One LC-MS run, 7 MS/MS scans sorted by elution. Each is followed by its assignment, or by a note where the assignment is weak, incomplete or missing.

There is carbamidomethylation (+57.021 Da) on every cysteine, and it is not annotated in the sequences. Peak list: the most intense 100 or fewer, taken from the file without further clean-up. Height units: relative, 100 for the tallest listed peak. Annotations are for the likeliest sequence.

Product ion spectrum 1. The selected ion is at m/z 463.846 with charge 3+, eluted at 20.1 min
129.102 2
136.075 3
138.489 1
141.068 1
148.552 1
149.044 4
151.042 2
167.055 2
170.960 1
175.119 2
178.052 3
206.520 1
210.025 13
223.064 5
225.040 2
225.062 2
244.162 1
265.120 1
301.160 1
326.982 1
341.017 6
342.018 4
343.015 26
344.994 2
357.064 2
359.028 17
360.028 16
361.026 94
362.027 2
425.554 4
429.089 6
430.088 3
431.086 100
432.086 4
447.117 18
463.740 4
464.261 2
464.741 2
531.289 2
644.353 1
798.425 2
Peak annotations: no ion series assigned
Peptide: unassigned

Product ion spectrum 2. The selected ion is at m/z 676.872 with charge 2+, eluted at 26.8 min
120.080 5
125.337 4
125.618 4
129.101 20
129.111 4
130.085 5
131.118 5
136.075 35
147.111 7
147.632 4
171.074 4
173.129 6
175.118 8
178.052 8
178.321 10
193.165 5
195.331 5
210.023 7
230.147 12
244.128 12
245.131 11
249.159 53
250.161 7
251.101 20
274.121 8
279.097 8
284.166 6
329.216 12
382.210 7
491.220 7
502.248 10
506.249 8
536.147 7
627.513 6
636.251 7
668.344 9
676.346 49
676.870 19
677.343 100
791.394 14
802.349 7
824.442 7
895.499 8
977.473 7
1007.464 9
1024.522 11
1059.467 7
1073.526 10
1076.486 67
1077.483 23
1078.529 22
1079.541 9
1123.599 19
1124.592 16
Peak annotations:
  147.111 y(1)
  824.442 y(7)
  1024.522 y(9)
  1123.599 y(10)
  230.147 b(2)
  329.216 b(3)
  129.101 y(1)-H2O
  130.085 y(1)-NH3
  668.344 prec-NH3 2+
  676.870 prec 2+
  120.080 F immonium
  1124.592 y(10) iso1
Peptide: TKVEAFQTTISK
Confidence in the match: moderate

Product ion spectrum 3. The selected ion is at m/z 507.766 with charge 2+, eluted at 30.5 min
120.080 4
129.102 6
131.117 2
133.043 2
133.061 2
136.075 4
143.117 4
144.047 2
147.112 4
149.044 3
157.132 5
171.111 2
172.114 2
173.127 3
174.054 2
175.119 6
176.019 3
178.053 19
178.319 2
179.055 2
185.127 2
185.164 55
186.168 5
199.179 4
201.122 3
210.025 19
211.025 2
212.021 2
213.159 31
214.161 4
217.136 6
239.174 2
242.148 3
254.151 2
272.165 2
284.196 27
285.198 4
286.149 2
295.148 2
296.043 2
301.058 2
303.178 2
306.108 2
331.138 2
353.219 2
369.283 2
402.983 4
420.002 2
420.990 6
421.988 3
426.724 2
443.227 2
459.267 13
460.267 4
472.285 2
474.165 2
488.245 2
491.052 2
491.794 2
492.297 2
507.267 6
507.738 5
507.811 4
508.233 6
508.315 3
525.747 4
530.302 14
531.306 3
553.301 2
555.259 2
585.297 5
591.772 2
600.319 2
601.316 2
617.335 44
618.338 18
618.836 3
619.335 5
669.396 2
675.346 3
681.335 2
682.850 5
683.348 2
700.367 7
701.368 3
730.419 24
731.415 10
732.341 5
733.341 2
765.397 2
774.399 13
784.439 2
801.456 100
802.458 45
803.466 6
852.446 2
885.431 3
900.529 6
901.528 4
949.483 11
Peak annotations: no ion series assigned
Peptide: unassigned
Some peaks fit a peptide that may have been co-isolated: LVALSAGVQR, charge 2, m/z 507.31; its peaks: y(1) 175.119, b(2) 213.159, b(3) 284.196, y(2) 303.178, y(4) 459.267, y(5) 530.302, y(6) 617.335, y(7) 730.419, y(8) 801.456, y(9) 900.529

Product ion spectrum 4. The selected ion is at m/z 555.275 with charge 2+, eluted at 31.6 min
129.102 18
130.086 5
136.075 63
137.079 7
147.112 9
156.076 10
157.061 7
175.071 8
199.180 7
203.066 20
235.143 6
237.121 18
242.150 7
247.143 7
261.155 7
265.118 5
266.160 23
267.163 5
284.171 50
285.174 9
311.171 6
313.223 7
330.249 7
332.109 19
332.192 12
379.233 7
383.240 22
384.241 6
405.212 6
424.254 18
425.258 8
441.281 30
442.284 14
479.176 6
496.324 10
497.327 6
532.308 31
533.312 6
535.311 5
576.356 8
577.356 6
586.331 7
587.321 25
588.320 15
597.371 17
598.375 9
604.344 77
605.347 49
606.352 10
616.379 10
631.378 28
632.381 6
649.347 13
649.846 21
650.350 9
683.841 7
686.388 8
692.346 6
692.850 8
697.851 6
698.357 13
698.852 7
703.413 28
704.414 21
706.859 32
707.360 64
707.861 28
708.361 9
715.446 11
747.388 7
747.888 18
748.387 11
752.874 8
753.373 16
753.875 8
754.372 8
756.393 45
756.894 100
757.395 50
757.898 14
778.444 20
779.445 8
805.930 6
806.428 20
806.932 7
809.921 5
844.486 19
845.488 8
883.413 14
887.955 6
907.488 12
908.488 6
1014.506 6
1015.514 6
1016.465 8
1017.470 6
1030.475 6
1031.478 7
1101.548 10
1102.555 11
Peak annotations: no ion series assigned
Peptide: no reliable match

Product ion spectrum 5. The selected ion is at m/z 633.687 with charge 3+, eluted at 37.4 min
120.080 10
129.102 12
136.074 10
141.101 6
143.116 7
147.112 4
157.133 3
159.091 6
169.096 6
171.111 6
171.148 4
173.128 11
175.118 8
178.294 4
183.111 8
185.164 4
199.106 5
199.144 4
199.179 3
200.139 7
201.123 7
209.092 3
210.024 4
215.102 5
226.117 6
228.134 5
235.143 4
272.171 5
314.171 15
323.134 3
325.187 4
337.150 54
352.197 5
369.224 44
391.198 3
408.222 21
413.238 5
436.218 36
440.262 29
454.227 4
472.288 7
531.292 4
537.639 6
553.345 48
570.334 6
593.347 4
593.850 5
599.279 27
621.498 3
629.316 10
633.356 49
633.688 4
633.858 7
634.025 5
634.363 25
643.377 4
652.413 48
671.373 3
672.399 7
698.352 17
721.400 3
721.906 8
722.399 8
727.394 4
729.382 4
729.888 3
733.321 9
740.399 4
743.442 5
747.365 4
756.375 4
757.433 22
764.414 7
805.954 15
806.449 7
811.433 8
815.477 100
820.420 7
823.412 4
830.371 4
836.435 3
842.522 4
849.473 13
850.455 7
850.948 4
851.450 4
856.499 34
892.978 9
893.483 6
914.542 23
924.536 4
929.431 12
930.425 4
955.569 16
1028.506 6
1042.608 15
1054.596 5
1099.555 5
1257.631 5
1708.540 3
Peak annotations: no ion series assigned
Peptide: no peptide assigned

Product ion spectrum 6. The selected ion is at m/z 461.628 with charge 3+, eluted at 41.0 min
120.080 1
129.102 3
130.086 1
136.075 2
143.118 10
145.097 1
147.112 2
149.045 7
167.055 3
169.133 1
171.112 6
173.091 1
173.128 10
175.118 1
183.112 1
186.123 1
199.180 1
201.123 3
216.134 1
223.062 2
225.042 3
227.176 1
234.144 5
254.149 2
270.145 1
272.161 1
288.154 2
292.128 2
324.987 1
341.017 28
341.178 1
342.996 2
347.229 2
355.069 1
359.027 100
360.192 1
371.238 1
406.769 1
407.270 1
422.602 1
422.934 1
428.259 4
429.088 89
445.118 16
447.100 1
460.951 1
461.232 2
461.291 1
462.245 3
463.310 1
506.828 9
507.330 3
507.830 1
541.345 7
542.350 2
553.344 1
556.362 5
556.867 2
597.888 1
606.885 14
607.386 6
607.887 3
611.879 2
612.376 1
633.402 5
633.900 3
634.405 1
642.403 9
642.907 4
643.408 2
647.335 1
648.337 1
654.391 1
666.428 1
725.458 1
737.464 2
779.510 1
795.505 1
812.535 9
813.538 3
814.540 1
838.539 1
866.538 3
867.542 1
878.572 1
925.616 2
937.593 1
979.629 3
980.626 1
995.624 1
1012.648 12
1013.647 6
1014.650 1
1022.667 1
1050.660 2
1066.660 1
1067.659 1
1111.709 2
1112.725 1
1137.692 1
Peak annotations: no ion series assigned
Peptide: no confident match

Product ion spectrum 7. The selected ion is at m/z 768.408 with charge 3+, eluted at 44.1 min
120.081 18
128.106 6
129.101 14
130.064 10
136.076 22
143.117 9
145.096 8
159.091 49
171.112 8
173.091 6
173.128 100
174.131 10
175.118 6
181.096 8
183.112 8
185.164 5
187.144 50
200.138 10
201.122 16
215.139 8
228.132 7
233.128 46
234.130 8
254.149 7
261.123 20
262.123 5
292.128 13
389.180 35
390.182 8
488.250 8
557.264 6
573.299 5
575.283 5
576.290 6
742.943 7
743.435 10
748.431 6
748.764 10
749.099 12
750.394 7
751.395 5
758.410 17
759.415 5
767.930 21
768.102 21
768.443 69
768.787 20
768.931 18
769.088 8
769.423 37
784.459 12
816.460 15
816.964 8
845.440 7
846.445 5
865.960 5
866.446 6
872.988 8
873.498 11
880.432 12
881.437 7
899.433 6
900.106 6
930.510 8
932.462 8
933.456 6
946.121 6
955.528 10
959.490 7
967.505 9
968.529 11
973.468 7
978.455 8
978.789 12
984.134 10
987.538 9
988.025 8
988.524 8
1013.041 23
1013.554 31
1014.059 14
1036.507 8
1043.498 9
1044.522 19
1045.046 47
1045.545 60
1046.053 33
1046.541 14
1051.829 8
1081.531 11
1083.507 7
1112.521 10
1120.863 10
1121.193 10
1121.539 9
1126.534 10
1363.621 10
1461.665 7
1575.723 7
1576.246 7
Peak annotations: no ion series assigned
Peptide: unidentified

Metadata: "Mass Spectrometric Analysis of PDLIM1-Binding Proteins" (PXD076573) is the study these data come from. organism=Homo sapiens. Recorded for this sample: strain: HTR8/SVneo; material: cell lysate; extract: immunoprecipitation (protein A/G beads), SDS-PAGE. Digest: trypsin. Instrument: LTQ Orbitrap Elite; fragmentation: HCD.